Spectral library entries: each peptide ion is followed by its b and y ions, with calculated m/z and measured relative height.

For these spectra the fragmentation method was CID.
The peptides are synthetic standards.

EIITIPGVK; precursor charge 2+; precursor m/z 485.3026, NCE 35
243.13 / 0.100 [b2+]
303.20 / 0.020 [y3+]
356.22 / 0.040 [b3+]
364.24 / 0.360 [y7++]
400.26 / 1.000 [y4+]
457.27 / 0.010 [b4+]
513.34 / 0.440 [y5+]
570.35 / 0.010 [b5+]
614.39 / 0.740 [y6+]
727.47 / 0.300 [y7+]

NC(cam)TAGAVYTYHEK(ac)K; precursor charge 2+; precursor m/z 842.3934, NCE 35
275.08 / 0.080 [b2+]
317.22 / 0.100 [y2+]
376.13 / 0.020 [b3+]
446.26 / 0.060 [y3+]
447.17 / 0.030 [b4+]
555.28 / 0.050 [y8++]
575.22 / 0.070 [b6+]
583.32 / 0.240 [y4+]
590.80 / 0.030 [y9++]
619.31 / 0.040 [y10++]
654.83 / 1.000 [y11++]
674.29 / 0.140 [b7+]
684.29 / 0.040 [b12++]
705.36 / 0.170 [y12++]
746.38 / 0.230 [y5+]
769.34 / 0.110 [b13++]
785.37 / 0.120 [y13++]
847.43 / 0.030 [y6+]
938.40 / 0.030 [b9+]
1010.49 / 0.760 [y7+]
1101.47 / 0.020 [b10+]
1109.56 / 0.320 [y8+]
1180.60 / 0.120 [y9+]
1237.62 / 0.410 [y10+]
1238.53 / 0.390 [b11+]
1308.66 / 0.200 [y11+]
1367.57 / 0.120 [b12+]
1409.71 / 0.170 [y12+]
1537.67 / 0.110 [b13+]

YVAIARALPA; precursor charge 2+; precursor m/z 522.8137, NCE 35
187.11 / 0.350 [y2+]
263.14 / 0.070 [b2+]
300.19 / 0.020 [y3+]
334.18 / 0.030 [b3+]
429.76 / 0.050 [b8++]
447.26 / 0.030 [b4+]
478.29 / 0.050 [b9++]
598.37 / 0.070 [y6+]
674.40 / 0.010 [b6+]
711.45 / 0.030 [y7+]
745.44 / 0.030 [b7+]
782.49 / 0.210 [y8+]
858.52 / 1.000 [b8+]

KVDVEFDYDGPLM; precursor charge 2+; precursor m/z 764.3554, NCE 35
263.14 / 0.033 [y2+]
343.20 / 0.033 [b3+]
360.20 / 0.122 [y3+]
417.22 / 0.133 [y4+]
442.27 / 0.189 [b4+]
498.74 / 0.022 [b8++]
532.24 / 0.144 [y5+]
556.25 / 0.033 [b9++]
571.31 / 0.256 [b5+]
584.76 / 0.044 [b10++]
633.29 / 0.300 [b11++]
689.83 / 1.000 [b12++]
695.31 / 0.244 [y6+]
718.38 / 0.444 [b6+]
810.33 / 0.278 [y7+]
833.40 / 0.300 [b7+]
957.40 / 0.355 [y8+]
996.47 / 0.344 [b8+]
1086.44 / 0.233 [y9+]
1111.49 / 0.300 [b9+]
1168.52 / 0.278 [b10+]
1185.51 / 0.067 [y10+]
1265.57 / 0.022 [b11+]
1300.54 / 0.044 [y11+]
1378.65 / 0.122 [b12+]

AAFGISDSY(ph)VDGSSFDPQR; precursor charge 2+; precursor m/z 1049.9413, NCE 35
347.17 / 0.050 [b4+]
400.23 / 0.640 [y3+]
460.26 / 0.120 [b5+]
504.72 / 0.010 [y9++]
515.26 / 0.290 [y4+]
547.29 / 0.050 [b6+]
554.26 / 0.020 [y10++]
662.31 / 0.220 [b7+]
675.77 / 0.040 [y11++]
749.36 / 0.610 [y6+]
776.80 / 0.030 [y13++]
820.32 / 0.100 [y14++]
836.39 / 0.270 [y7+]
876.86 / 0.050 [y15++]
893.41 / 0.730 [y8+]
905.37 / 0.190 [y16++]
978.90 / 0.610 [y17++]
992.38 / 0.460 [b9+]
1008.44 / 1.000 [y9+]
1014.42 / 0.060 [y18++]
1091.44 / 0.420 [b10+]
1107.51 / 0.660 [y10+]
1206.47 / 0.470 [b11+]
1263.49 / 0.120 [b12+]
1350.52 / 0.480 [b13+]
1437.56 / 0.420 [b14+]
1552.60 / 0.380 [y13+]
1584.63 / 0.160 [b15+]
1639.63 / 0.860 [y14+]
1699.65 / 0.570 [b16+]
1752.71 / 0.030 [y15+]
1796.71 / 0.010 [b17+]
1809.73 / 0.030 [y16+]
1924.76 / 0.150 [b18+]

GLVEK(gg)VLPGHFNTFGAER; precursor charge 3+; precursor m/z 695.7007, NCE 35
270.18 / 0.010 [b3+]
304.16 / 0.010 [y2+]
399.22 / 0.030 [b4+]
427.26 / 0.020 [b7++]
432.22 / 0.040 [y4+]
471.23 / 0.040 [y8++]
475.79 / 0.020 [b8++]
504.30 / 0.040 [b9++]
539.76 / 0.080 [y9++]
568.27 / 0.050 [y10++]
572.83 / 0.040 [b10++]
579.29 / 0.050 [y5+]
616.79 / 1.000 [y11++]
641.36 / 0.100 [b5+]
646.36 / 0.060 [b11++]
673.34 / 0.440 [y12++]
680.34 / 0.120 [y6+]
703.38 / 0.030 [b12++]
722.87 / 0.120 [y13++]
740.43 / 0.080 [b6+]
753.91 / 0.020 [b13++]
794.38 / 0.080 [y7+]
827.44 / 0.080 [b14++]
843.94 / 0.150 [y14++]
853.51 / 0.290 [b7+]
855.95 / 0.050 [b15++]
891.47 / 0.060 [b16++]
908.46 / 0.160 [y15++]
941.45 / 0.100 [y8+]
950.57 / 0.040 [b8+]
957.99 / 0.080 [y16++]
1007.59 / 0.010 [b9+]
1232.58 / 0.030 [y11+]

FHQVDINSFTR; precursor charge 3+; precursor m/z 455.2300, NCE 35
175.12 / 0.160 [y1+]
255.64 / 0.120 [y4++]
276.17 / 0.280 [y2+]
285.13 / 0.120 [b2+]
312.66 / 0.440 [y5++]
314.15 / 0.280 [b5++]
369.20 / 0.200 [y6++]
370.69 / 0.760 [b6++]
423.24 / 0.640 [y3+]
426.71 / 0.080 [y7++]
427.71 / 1.000 [b7++]
471.23 / 0.520 [b8++]
510.27 / 0.760 [y4+]
512.26 / 0.120 [b4+]
544.76 / 0.120 [b9++]
595.29 / 0.040 [b10++]
608.81 / 0.120 [y10++]
624.31 / 0.520 [y5+]
627.29 / 0.680 [b5+]
740.37 / 0.400 [b6+]
854.42 / 0.080 [b7+]

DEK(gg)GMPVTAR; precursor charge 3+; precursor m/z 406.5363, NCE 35
175.12 / 0.020 [y1+]
245.08 / 0.040 [b2+]
246.16 / 0.020 [y2+]
272.62 / 1.000 [b4++]
337.69 / 0.050 [y6++]
338.14 / 0.210 [b5++]
347.20 / 0.250 [y3+]
366.20 / 0.010 [y7++]
386.67 / 0.080 [b6++]
436.20 / 0.060 [b7++]
446.27 / 0.080 [y4+]
486.73 / 0.010 [b8++]
487.21 / 0.120 [b3+]
543.32 / 0.340 [y5+]
544.24 / 0.120 [b4+]
551.79 / 0.040 [y9++]
675.28 / 0.250 [b5+]

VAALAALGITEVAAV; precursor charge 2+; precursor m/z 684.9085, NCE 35
260.16 / 0.095 [y3+]
355.23 / 0.095 [b4+]
359.23 / 0.048 [y4+]
426.27 / 0.191 [b5+]
488.27 / 0.095 [y5+]
497.31 / 0.286 [b6+]
589.32 / 0.762 [y6+]
610.39 / 1.000 [b7+]
667.41 / 0.476 [b8+]
759.42 / 0.524 [y8+]
780.50 / 0.858 [b9+]
872.51 / 0.286 [y9+]
881.55 / 0.191 [b10+]
943.55 / 0.191 [y10+]
1010.59 / 0.143 [b11+]
1014.58 / 0.048 [y11+]
1109.66 / 0.286 [b12+]
1180.69 / 0.524 [b13+]
1251.73 / 0.191 [b14+]

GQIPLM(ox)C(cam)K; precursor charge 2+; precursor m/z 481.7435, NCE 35
186.09 / 0.350 [b2+]
299.17 / 0.280 [b3+]
389.20 / 0.080 [y6++]
453.23 / 0.020 [y7++]
454.18 / 0.010 [y3+]
664.32 / 1.000 [y5+]
777.40 / 0.160 [y6+]

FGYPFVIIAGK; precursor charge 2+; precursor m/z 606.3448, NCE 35
204.13 / 0.020 [y2+]
205.10 / 0.020 [b2+]
275.17 / 0.030 [y3+]
368.16 / 0.200 [b3+]
374.24 / 0.010 [y7++]
388.26 / 0.060 [y4+]
422.77 / 0.160 [y8++]
465.21 / 0.020 [b4+]
501.34 / 0.200 [y5+]
504.30 / 0.170 [y9++]
600.41 / 0.080 [y6+]
711.35 / 0.160 [b6+]
747.48 / 0.070 [y7+]
824.43 / 0.050 [b7+]
844.53 / 1.000 [y8+]
937.52 / 0.050 [b8+]
1007.59 / 0.040 [y9+]
1008.56 / 0.060 [b9+]
1064.61 / 0.030 [y10+]
1065.58 / 0.020 [b10+]

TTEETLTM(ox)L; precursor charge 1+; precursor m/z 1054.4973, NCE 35
380.18 / 0.306 [y3+]
461.19 / 0.102 [b4+]
493.27 / 0.265 [y4+]
562.24 / 0.122 [b5+]
594.32 / 0.388 [y5+]
675.32 / 0.673 [b6+]
723.36 / 0.204 [y6+]
776.37 / 0.571 [b7+]
852.40 / 0.204 [y7+]
923.40 / 1.000 [b8+]

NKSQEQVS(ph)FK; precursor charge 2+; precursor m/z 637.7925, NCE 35
243.15 / 0.160 [b2+]
294.18 / 0.110 [y2+]
330.18 / 0.050 [b3+]
344.66 / 0.030 [y5++]
358.17 / 0.020 [b6++]
407.71 / 0.020 [b7++]
409.18 / 0.060 [y6++]
458.24 / 0.060 [b4+]
461.18 / 0.250 [y3+]
473.21 / 0.040 [y7++]
491.21 / 0.050 [b8++]
516.72 / 0.020 [y8++]
560.25 / 0.120 [y4+]
564.74 / 0.090 [b9++]
580.77 / 1.000 [y9++]
587.28 / 0.180 [b5+]
688.31 / 0.030 [y5+]
715.34 / 0.080 [b6+]
814.41 / 0.200 [b7+]
817.35 / 0.100 [y6+]
945.41 / 0.030 [y7+]
981.40 / 0.020 [b8+]
1032.44 / 0.370 [y8+]
1128.47 / 0.050 [b9+]